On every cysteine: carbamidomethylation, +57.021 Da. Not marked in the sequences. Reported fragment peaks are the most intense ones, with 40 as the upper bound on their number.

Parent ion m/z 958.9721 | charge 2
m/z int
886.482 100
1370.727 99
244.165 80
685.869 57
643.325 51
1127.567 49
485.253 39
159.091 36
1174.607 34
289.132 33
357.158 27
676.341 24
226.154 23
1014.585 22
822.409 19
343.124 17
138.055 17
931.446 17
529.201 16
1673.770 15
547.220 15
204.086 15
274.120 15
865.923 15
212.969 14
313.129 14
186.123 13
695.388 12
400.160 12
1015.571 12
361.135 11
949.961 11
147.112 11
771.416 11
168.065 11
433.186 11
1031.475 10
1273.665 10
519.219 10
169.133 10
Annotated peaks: {"y1": 147.11, "y2": 244.17, "y6": 676.34, "y8": 886.48, "y9": 1014.59, "y10": 1174.61, "y11": 1273.67, "y12": 1370.73, "y12(2+)": 685.87, "y15(2+)": 822.41, "y16(2+)": 865.92, "b2": 274.12, "b5": 547.22, "b9": 1031.48, "b15": 1673.77, "y2-18": 226.15, "y7-18": 771.42, "b3-18": 313.13, "b4-18": 400.16, "b5-18": 529.20, "a5": 519.22, "precursor-18(2+)": 949.96, "int(GK)": 186.12, "int(CK)": 289.13, "int(PVC)": 357.16, "int(SGSE)": 361.14, "int(SCGK)": 433.19, "int(PVCK)": 485.25, "int(PISCGK)": 643.33, "int(PVCKPI)": 695.39, "imm. W": 159.09}
Candidates:
#1 WSGSEPVCKPISCGKPK, near certain, 99%
Chemical formula: C83H133N23O25S2; Error: +0.6 ppm; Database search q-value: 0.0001; From protein: Sushi, von Willebrand factor type A, EGF and pentraxin domain-containing protein 1 (DPMN_082738, A0A9D3Y9T2); Residues: 1952-1968; Neutral mass: 1915.930 Da

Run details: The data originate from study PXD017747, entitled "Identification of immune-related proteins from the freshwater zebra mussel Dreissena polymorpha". Organism of origin: Dreissena polymorpha. The proteins underwent trypsin digestion. The measurements were made on Q Exactive HF.